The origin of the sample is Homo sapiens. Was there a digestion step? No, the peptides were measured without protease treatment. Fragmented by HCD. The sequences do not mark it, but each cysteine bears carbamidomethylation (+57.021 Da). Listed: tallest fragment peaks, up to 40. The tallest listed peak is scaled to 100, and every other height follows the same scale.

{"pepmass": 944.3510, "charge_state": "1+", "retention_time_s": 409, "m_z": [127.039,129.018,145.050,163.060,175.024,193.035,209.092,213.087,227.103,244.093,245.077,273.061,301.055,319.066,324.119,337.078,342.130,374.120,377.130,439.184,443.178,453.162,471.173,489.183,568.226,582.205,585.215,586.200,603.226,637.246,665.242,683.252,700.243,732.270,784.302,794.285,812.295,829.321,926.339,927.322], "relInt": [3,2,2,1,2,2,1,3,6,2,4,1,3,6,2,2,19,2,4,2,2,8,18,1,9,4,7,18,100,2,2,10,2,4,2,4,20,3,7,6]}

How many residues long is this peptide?
A total of 8 residues.

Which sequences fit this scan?
1. DPEPEDEN, very high

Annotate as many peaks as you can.
y3 = 377.130; y5 = 603.226; y6 = 732.270; y7 = 829.321; b2 = 213.087; b3 = 342.130; b4 = 439.184; b5 = 568.226; b6 = 683.252; b7 = 812.295; y2-18 = 244.093; y5-18 = 585.215; y5-17 = 586.200; b6-18 = 665.242; b7-18 = 794.285; a7 = 784.302; precursor-18 = 926.339; precursor-17 = 927.322; internal-PE-18 = 209.092; internal-PE = 227.103; internal-ED = 245.077; internal-EDE = 374.120; internal-EPED = 471.173

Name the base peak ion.
The ion y5 gives the peak at m/z 603.226; it corresponds to the last 5 residues (PEDEN), charge 1+.

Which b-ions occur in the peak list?
b2, b3, b4, b5, b6 and b7.

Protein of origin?
NADH dehydrogenase [ubiquinone] 1 beta subcomplex subunit 11, mitochondrial (NDUFB11, Q9NX14), residues 58 to 65.

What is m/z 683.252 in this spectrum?
At m/z 683.252: b6, corresponding to the first 6 residues (DPEPED), charge 1+.